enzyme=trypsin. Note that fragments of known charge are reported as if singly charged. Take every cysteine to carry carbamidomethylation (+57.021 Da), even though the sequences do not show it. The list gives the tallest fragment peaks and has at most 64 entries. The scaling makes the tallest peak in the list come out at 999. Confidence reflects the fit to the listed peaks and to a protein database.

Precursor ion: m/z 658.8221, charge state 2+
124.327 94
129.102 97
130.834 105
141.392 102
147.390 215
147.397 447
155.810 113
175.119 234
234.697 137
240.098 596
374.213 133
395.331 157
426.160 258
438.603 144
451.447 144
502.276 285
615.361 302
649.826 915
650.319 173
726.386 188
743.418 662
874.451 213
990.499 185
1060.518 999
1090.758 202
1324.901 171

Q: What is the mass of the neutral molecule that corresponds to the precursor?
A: 1315.630 Da = 2 × (m/z − 1.00728).

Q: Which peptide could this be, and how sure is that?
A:
- QQADMQLQQAR (0.99)

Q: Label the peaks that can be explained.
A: 175.119 is y1 | 374.213 is y3 | 502.276 is y4 | 615.361 is y5 | 743.418 is y6 | 874.451 is y7 | 1060.518 is y9 | 726.386 is y6-NH3 | 240.098 is b2-NH3 | 426.160 is b4-NH3 | 649.826 is precursor-H2O 2+ | 650.319 is precursor-NH3 2+

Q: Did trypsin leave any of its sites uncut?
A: No missed cleavages.

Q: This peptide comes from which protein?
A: Stromal interaction molecule homolog isoform X1 (LOC113499829, A0A7E5W7H6, Trichoplusia ni), residues 370 to 380.